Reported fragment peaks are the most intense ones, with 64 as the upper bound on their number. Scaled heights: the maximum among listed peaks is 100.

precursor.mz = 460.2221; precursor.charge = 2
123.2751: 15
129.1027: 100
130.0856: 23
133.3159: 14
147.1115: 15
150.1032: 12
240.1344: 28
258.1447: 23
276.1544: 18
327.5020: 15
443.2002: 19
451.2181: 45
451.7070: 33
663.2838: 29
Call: KQEEEEK, firm
Formula: C37H62N10O17
Cleavages seen: 3 of 6
Source protein: Unconventional myosin-X (MYO10, Q9HD67)
Organism: Homo sapiens
Identified fragments:
123.2751: 15 none
129.1027: 100 y1-H2O
130.0856: 23 y1-NH3
133.3159: 14 none
147.1115: 15 y1
150.1032: 12 none
240.1344: 28 b2-NH3
258.1447: 23 y2-H2O
276.1544: 18 y2
327.5020: 15 none
443.2002: 19 none
451.2181: 45 parent-H2O(2+)
451.7070: 33 parent-NH3(2+)
663.2838: 29 y5

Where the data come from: Organism of origin: Homo sapiens. Experimental condition: strain: HEK293T; material: cells; genotype: 3x-FLAG empty vector; treatment: anti-FLAG pull-down; extract: anti-FLAG immunoprecipitation. Digestion enzyme: trypsin. The instrument was Orbitrap Fusion, and the fragmentation method was HCD.